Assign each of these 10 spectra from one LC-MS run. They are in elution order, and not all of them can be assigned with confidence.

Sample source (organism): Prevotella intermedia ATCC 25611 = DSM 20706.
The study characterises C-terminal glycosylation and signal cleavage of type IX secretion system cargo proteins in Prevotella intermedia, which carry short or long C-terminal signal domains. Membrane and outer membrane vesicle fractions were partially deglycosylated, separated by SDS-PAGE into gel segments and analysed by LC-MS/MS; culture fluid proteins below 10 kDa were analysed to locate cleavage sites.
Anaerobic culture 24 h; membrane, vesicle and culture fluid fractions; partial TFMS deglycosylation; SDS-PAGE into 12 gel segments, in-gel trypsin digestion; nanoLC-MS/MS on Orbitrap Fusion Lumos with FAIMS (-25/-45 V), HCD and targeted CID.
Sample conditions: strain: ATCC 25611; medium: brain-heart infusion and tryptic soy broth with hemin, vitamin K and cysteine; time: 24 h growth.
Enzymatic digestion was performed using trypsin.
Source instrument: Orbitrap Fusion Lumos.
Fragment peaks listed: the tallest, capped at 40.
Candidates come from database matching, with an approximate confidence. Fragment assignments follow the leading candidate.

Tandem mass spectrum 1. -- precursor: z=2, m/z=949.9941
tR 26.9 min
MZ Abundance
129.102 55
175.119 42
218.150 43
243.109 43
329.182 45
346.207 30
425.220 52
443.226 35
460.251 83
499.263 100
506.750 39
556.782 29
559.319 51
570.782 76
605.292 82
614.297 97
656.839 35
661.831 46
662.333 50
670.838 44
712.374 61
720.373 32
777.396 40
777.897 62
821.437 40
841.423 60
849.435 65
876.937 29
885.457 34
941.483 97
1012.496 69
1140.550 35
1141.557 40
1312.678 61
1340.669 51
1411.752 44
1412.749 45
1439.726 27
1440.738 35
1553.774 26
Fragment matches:
218.150 y2 +AK
346.207 y3 +Q
460.251 y4 +N
559.319 y5 +V
499.263 b4
712.374 b6 +VN
849.435 b7 +H
1012.496 b8 +Y
506.750 b8^2
1140.550 b9 +Q
570.782 b9^2
614.297 b10^2 +S
1340.669 b11 +L
670.838 b11^2
1439.726 b12 +V
720.373 b12^2
1553.774 b13 +N
777.396 b13^2
841.423 b14^2 +Q
876.937 b15^2 +A
129.102 y1-18
329.182 y3-17
443.226 y4-17
605.292 b10-18^2
661.831 b11-18^2
662.333 b11-17^2
821.437 a7
1312.678 a11
1411.752 a12
941.483 prec-17^2
243.109 NQ internal
777.897 b13^2 13C
1141.557 b9 13C
1412.749 a12 13C
1440.738 b12 13C
Candidates, best first:
* LRNDVNHYQSLVNQAK (very high)
Modified residues: none

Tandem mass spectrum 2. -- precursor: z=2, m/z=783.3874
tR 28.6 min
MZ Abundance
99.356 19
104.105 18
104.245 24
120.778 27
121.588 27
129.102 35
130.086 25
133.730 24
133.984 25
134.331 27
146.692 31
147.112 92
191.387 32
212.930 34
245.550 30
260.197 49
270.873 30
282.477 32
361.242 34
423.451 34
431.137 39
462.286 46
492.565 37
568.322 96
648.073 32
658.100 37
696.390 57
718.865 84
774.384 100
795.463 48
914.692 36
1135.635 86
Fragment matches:
147.112 y1 +K
260.197 y2 +L
361.242 y3 +T
462.286 y4 +T
696.390 y6 +YA
795.463 y7 +V
1135.635 y10 +PDK
568.322 y10^2
718.865 y13^2 +GED
431.137 b4
129.102 y1-18
130.086 y1-17
774.384 prec-18^2
Candidates, best first:
* EGEDPDKVYATTLK (very high)
Modified residues: none

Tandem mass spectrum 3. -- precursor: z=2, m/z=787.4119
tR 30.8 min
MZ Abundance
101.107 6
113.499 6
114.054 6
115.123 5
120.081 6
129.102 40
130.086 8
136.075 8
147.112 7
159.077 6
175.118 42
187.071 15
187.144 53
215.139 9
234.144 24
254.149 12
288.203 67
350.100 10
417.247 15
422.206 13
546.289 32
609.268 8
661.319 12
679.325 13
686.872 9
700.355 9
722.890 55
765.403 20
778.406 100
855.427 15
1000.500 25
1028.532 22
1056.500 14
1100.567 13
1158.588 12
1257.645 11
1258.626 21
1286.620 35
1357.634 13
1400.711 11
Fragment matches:
175.118 y1 +R
288.203 y2 +L
417.247 y3 +E
546.289 y4 +E
661.319 y5 +D
722.890 y13^2
187.071 b2 +EG
1028.532 b10
1286.620 b12 +EE
700.355 b13^2 +L
1000.500 y8-17
1257.645 y11-17
159.077 a2
1258.626 a12
778.406 prec-18^2
Candidates, best first:
* EGIGTVTVRDEELR (very high)
Modified residues: none

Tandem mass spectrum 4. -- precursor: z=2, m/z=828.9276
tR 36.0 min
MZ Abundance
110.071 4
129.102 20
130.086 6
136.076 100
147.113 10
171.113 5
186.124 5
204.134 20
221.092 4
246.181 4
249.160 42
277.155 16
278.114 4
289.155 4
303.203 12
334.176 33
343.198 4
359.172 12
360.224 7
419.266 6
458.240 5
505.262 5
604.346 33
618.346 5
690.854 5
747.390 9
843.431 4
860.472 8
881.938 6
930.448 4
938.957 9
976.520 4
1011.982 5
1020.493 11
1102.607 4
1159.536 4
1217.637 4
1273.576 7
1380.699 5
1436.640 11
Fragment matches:
147.113 y1 +K
204.134 y2 +G
303.203 y3 +V
505.262 y5 +SD
618.346 y6 +L
747.390 y7 +E
860.472 y8 +I
1102.607 y10 +NK
1217.637 y11 +D
1380.699 y12 +Y
690.854 y12^2
277.155 b2 +YL
129.102 y1-18
130.086 y1-17
186.124 y2-18
249.160 a2
136.076 immonium Y
Candidates, best first:
* YLYDNKIELSDVGK (very high)
Modified residues: none
Further peaks fit a co-eluting peptide: LGYIYNSNDNLKDRTDPFNVK [z=3] - b2 171.113, y2 246.181, b3 334.176, y3 360.224, y5 604.346, y8 976.520

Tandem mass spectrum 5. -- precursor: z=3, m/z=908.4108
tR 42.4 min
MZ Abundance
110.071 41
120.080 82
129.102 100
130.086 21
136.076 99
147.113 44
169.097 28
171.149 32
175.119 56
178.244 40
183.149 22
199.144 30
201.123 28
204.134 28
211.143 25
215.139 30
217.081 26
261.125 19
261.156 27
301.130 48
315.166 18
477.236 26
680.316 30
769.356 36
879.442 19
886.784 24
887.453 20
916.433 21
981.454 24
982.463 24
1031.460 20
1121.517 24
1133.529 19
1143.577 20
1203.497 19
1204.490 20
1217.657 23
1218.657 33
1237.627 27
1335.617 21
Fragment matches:
147.113 y1 +K
204.134 y2 +G
769.356 y7
916.433 y8 +F
1031.460 y9 +D
1203.497 y11 +GD
301.130 b2 +YH
680.316 b5 +LEH
981.454 b8 +PGF
129.102 y1-18
130.086 y1-17
315.166 y3-18
183.149 PL-28 internal
211.143 PL internal
110.071 immonium H
120.080 immonium F
136.076 immonium Y
982.463 b8 13C
1204.490 y11 13C
Candidates, best first:
* YHLEHPGFPLNSQGDDFGMTFEGK (high)
Modified residues: none

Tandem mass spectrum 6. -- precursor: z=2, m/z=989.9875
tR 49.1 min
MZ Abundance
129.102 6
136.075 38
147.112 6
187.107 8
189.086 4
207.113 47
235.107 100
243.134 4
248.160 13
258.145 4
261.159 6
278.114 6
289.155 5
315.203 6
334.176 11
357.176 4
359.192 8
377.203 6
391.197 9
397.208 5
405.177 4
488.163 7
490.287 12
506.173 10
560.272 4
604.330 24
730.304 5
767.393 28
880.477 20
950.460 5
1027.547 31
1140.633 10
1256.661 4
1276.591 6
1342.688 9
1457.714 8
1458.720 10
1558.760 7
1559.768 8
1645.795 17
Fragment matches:
147.112 y1 +K
248.160 y2 +T
377.203 y3 +E
490.287 y4 +L
604.330 y5 +N
767.393 y6 +Y
880.477 y7 +L
1027.547 y8 +F
1140.633 y9 +I
1342.688 y11 +SD
1457.714 y12 +D
1558.760 y13 +T
1645.795 y14 +S
235.107 b2 +YA
334.176 b3 +V
129.102 y1-18
359.192 y3-18
207.113 a2
187.107 VS internal
189.086 ST internal
243.134 LE internal
258.145 AVS internal
261.159 IF internal
278.114 YN internal
357.176 NLE internal
391.197 LYN internal
136.075 immonium Y
1458.720 y12 13C
1559.768 y13 13C
Candidates, best first:
* YAVSTDSDIFLYNLETK (very high)
Modified residues: none

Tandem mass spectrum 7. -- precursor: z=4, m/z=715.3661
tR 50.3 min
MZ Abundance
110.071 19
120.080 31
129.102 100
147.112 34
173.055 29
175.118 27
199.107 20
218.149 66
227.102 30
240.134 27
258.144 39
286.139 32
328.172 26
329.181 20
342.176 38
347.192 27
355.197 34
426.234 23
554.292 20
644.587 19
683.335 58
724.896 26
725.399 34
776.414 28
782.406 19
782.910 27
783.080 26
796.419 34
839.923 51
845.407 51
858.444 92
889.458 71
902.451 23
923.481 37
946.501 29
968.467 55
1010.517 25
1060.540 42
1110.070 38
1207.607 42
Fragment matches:
147.112 y1 +K
218.149 y2 +A
347.192 y3 +E
776.414 y7
923.481 y8 +F
1060.540 y9 +H
1207.607 y10 +F
724.896 y12^2 +LK
782.406 y13^2 +D
839.923 y14^2 +D
889.458 y15^2 +V
1010.517 y17^2 +EI
1110.070 y19^2 +AQ
783.080 y20^3 +K
858.444 y22^3 +PE
173.055 b2 +DG
286.139 b3 +L
968.467 b9
129.102 y1-18
329.181 y3-18
258.144 a3
199.107 PE-28 internal
227.102 PE internal
355.197 PEK internal
426.234 PEKA internal
554.292 PEKAQ internal
683.335 PEKAQE internal
110.071 immonium H
120.080 immonium F
725.399 y12^2 13C
782.910 y13^2 13C
Candidates, best first:
* DGLPEKAQEIVDDLKFHFNTTIEAK (very high)
Modified residues: none | Species: Prevotella intermedia

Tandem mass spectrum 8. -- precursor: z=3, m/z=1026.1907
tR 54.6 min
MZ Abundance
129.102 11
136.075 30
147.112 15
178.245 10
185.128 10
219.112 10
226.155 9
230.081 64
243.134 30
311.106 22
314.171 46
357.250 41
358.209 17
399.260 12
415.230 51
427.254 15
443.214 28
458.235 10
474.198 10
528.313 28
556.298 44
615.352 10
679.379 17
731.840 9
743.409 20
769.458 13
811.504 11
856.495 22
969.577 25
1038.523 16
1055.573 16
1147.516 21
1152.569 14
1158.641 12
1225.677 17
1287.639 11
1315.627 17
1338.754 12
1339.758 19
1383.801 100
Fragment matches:
147.112 y1 +K
357.250 y3 +PL
811.504 y8
1055.573 y10 +DE
1225.677 y12 +GL
1338.754 y13 +I
311.106 b2 +YM(+15.99)
731.840 b12^2
129.102 y1-18
136.075 immonium Y
1339.758 y13 13C
Candidates, best first:
* YM(+15.99)PPKLENPFDNYIIGLDEGAVNIPLK (low)
* YM(+15.99)PPKLENPFDNYILGLDEGAVNIPLK (low)
These differ only by I and L, which have the same mass.
Further peaks fit a co-eluting peptide: IEALEIPKEFIGAIIGPGGK [z=2] - b2 243.134, b3 314.171, y4 358.209, y5 415.230, b4 427.254, y6 528.313, b5 556.298, y9 769.458, y14 1383.801

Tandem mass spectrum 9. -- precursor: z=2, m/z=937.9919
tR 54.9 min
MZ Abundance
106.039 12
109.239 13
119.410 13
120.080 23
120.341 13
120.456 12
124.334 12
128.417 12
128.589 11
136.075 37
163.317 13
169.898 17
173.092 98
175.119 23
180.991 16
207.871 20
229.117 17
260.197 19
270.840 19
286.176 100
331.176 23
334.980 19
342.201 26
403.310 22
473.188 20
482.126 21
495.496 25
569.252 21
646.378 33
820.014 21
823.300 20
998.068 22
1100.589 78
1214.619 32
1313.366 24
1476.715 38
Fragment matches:
260.197 y2 +LK
646.378 y6
1100.589 y10
1214.619 y11 +N
1476.715 y13 +DF
173.092 b2 +TA
286.176 b3 +L
229.117 ID internal
342.201 LID internal
120.080 immonium F
Candidates, best first:
* TALIDFNPDEISLADLK (high)
Modified residues: none

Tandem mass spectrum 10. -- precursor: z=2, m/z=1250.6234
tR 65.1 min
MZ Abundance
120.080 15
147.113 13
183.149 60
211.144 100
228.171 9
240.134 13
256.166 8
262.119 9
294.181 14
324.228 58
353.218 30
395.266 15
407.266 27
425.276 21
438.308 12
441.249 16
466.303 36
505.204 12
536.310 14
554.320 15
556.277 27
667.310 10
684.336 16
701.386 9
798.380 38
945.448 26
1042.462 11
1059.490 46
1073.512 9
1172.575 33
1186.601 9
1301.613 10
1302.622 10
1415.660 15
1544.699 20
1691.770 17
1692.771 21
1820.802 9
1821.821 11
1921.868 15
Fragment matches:
147.113 y1 +K
294.181 y2 +F
441.249 y3 +F
556.277 y4 +D
684.336 y5 +Q
798.380 y6 +N
945.448 y7 +F
1059.490 y8 +N
1172.575 y9 +I
1301.613 y10 +E
1415.660 y11 +N
1544.699 y12 +E
1691.770 y13 +F
1820.802 y14 +E
1921.868 y15 +T
256.166 b3 +AAI
353.218 b4 +P
466.303 b5 +L
667.310 y5-17
1042.462 y8-17
228.171 a3
438.308 a5
183.149 IP-28 internal
211.144 IP internal
262.119 NF internal
324.228 IPL internal
395.266 AIPL internal
425.276 PLLT internal
505.204 FNQD internal
554.320 PLLTE internal
701.386 PLLTEF internal
120.080 immonium F
1302.622 y10 13C
1692.771 y13 13C
Candidates, best first:
* AAIPLLTEFENEINFNQDFFK (very high)
Modified residues: none